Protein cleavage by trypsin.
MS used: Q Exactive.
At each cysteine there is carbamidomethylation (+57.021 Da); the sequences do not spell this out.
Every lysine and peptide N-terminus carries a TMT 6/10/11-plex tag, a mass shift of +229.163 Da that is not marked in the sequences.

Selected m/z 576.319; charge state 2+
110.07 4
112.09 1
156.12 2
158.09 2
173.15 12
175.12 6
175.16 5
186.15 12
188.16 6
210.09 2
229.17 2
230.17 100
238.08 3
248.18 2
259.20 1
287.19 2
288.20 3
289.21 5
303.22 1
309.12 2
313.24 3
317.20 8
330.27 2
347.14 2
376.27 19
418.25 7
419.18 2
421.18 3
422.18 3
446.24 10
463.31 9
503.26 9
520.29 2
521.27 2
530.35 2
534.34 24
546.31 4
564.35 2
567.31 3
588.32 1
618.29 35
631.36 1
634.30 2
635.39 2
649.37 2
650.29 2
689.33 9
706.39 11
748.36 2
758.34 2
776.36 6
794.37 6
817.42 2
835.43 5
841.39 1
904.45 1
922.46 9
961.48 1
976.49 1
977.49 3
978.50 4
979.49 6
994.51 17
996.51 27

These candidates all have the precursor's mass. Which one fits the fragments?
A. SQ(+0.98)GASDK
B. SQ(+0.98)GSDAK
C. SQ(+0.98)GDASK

C fits best. b and y ions matched: 8 for A, 8 for B and 12 for C.

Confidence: confident
Marked peaks: 230.17: cleaved tag; 289.21: a1; 317.20: b1; 376.27: y1; 418.25: a2; 446.24: b2; 463.31: y2; 503.26: b3; 534.34: y3; 567.31: precursor-H2O++; 618.29: b4; 631.36: y4-H2O; 649.37: y4; 689.33: b5; 706.39: y5; 748.36: a6; 758.34: b6-H2O; 776.36: b6; 817.42: y6-H2O; 835.43: y6